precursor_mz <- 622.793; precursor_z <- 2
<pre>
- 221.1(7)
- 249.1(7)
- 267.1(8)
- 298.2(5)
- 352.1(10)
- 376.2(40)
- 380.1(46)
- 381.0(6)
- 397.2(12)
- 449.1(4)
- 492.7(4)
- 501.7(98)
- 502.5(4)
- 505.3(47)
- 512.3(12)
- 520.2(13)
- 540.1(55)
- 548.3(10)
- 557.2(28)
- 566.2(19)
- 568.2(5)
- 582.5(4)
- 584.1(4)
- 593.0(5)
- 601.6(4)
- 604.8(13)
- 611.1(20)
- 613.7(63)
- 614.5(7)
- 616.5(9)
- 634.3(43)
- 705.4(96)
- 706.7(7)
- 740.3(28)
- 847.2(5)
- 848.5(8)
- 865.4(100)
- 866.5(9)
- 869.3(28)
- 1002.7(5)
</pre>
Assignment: [+42.0106]-AEHC[+57.0215]AEEK[+229.1629], probability 99%
Calculated monoisotopic mass: 1243.5706 Da; Share of listed intensity explained: 83%; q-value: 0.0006; From protein: Ammonium transporter Rh type B (PAPYR_852, A0ABQ8UUN7); Protein positions: 2-9; Stretches of unproven order: none
Identified fragments: 352.1 [a3] | 376.2 [y1] | 380.1 [b3] | 381.0 [b3 13C] | 492.7 [y6-H2O^2+] | 501.7 [y6^2+] | 505.3 [y2] | 540.1 [b4] | 557.2 [y7-H2O^2+] | 566.2 [y7^2+] | 611.1 [b5] | 613.7 [precursor-H2O^2+] | 634.3 [y3] | 705.4 [y4] | 740.3 [b6] | 848.5 [y5-NH3] | 865.4 [y5] | 866.5 [y5 13C] | 869.3 [b7]

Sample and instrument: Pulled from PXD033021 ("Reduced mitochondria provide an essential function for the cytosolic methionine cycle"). Source species: Paratrimastix pyriformis. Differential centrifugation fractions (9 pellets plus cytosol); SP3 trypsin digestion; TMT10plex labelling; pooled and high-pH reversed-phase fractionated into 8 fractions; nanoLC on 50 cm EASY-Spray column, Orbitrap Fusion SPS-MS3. Recorded for this sample: material: cells; tmt channels: differential centrifugation subcellular fractions (LOPIT). Protease used: trypsin. MS2 spectra: CID, acquired on Orbitrap Fusion. Low-resolution MS/MS; allow 0.5 m/z on fragment masses.